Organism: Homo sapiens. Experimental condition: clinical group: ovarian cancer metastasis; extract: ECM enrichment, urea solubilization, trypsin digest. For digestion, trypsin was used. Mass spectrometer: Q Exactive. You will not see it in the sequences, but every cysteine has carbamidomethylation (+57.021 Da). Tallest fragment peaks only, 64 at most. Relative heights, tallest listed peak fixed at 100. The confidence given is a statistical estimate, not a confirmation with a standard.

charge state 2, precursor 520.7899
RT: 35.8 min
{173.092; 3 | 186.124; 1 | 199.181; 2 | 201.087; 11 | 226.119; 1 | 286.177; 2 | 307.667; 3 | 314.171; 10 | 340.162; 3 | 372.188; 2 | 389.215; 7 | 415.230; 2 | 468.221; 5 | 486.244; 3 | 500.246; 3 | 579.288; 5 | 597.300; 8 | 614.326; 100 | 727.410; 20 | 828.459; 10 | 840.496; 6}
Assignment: AEIIPQNQK
Probability: 0.99
Could also be: none found
Theoretical neutral mass: 1039.5662 Da
Bond coverage: 4 of 8
Stretches of unproven order: A1-E2, P5-Q6, N7-K9
Explained peaks:
{173.092; 3 = a2 | 186.124; 1 = ? | 199.181; 2 = ? | 201.087; 11 = b2 | 226.119; 1 = internal PQ | 286.177; 2 = a3 | 307.667; 3 = y5^2 | 314.171; 10 = b3 | 340.162; 3 = internal PQN | 372.188; 2 = y3-17 | 389.215; 7 = y3 | 415.230; 2 = ? | 468.221; 5 = internal PQNQ | 486.244; 3 = ? | 500.246; 3 = y4-17 | 579.288; 5 = ? | 597.300; 8 = y5-17 | 614.326; 100 = y5 | 727.410; 20 = y6 | 828.459; 10 = ? | 840.496; 6 = y7}